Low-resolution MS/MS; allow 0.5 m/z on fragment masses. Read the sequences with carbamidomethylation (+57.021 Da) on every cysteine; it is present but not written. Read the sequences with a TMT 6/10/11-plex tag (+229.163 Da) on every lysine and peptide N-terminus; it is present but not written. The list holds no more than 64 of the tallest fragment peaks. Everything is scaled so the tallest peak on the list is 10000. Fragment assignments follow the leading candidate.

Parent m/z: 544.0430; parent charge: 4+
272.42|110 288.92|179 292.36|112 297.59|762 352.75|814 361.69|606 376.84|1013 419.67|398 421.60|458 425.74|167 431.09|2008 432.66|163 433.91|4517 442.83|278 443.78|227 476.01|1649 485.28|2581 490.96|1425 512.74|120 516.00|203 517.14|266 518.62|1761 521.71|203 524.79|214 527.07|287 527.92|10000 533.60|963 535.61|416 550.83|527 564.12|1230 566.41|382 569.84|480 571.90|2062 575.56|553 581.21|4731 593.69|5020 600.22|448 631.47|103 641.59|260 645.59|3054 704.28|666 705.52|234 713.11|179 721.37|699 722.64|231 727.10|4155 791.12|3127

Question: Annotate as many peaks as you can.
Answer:
y4	721.37
y5++	442.83
b5++	564.12
b6++	645.59
b7++	727.10
b7+++	485.28
b8++	791.12
b8+++	527.92
b9+++	581.21

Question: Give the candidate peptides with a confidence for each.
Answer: IKHCEYYQCGK
Confidence: very high

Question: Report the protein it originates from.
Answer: 1,3-beta-glucan synthase component FKS1 (FKS1, P38631), residues 1236 to 1246 (other genes whose proteins hold it: 1).

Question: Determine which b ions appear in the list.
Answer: b5, b6, b7, b8 and b9.

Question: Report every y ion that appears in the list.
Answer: y4 and y5.